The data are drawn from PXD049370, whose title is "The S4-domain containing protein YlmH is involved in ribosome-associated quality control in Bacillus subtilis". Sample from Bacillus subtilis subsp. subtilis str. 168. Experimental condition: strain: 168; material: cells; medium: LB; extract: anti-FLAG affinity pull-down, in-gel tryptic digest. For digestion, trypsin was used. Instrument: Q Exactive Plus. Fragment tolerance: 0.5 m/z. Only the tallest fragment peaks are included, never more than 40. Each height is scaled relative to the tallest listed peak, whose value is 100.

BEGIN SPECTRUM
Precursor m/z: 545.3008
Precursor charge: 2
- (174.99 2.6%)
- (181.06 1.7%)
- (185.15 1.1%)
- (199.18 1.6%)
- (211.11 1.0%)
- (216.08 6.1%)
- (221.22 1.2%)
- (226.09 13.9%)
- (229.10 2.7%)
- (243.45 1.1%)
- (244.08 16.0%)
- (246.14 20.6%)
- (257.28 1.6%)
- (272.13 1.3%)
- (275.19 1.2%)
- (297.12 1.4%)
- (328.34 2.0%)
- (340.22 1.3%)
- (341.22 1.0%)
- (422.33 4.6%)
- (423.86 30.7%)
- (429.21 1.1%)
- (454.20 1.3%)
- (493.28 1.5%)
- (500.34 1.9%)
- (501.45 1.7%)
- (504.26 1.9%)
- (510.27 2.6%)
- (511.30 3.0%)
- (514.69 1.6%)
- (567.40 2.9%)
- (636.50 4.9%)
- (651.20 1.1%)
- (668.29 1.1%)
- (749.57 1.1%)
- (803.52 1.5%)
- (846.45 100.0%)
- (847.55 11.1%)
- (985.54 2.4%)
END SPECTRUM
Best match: NEPILTFQK
P(correct): 0.99
Formula: C50H80N12O15
Theoretical neutral mass: 1088.5866 Da
Precursor mass error: +0.4 ppm
Intensity explained: 74%
Source protein: RNA 2',3'-cyclic phosphodiesterase (ytlP, O34570)
Order not fixed by the main ion series: N1-E2, P3-I4, F7-K9
Annotation: y7 = 846.45, y7^2 = 423.86, b2 = 244.08, b2-H2O = 226.09, y7+i = 847.55, a2 = 216.08, y5 = 636.50, y3 = 422.33, b5 = 567.40